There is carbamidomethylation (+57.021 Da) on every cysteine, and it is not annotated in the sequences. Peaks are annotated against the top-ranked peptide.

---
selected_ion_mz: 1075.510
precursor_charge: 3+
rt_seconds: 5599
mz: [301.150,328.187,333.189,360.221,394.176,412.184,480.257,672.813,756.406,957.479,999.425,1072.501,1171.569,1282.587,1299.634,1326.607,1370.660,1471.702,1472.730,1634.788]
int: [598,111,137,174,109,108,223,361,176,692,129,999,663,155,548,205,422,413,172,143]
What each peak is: int(TAQ) = 301.15, int(DLV) = 328.19, y3 = 333.19, int(FYT-H2O) = 394.18, int(FYT) = 412.18, y4 = 480.26, b12++ = 672.81, y6 = 756.41, y8 = 957.48, b9-H2O = 999.43, y9 = 1072.50, y10 = 1171.57, y11-NH3 = 1282.59, y11 = 1299.63, b12-H2O = 1326.61, y12 = 1370.66, y13 = 1471.70, y14 = 1634.79
Best hit: EEGKCGQDLVLDVFYTAQVDSNYIFSAR
Conf.: 90%
Chemical formula: C142H214N36O48S | Calculated mass: 3223.5132 Da | Protein: Alpha-2-macroglobulin (DPMN_107739, A0A9D4K7I7) | Taxon: Dreissena polymorpha | Precursor neutral mass: 3223.508 Da

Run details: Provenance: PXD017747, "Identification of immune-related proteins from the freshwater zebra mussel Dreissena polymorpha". Sample species: Dreissena polymorpha. Protease for the digest: trypsin. The experiment used Q Exactive HF as its mass spectrometer.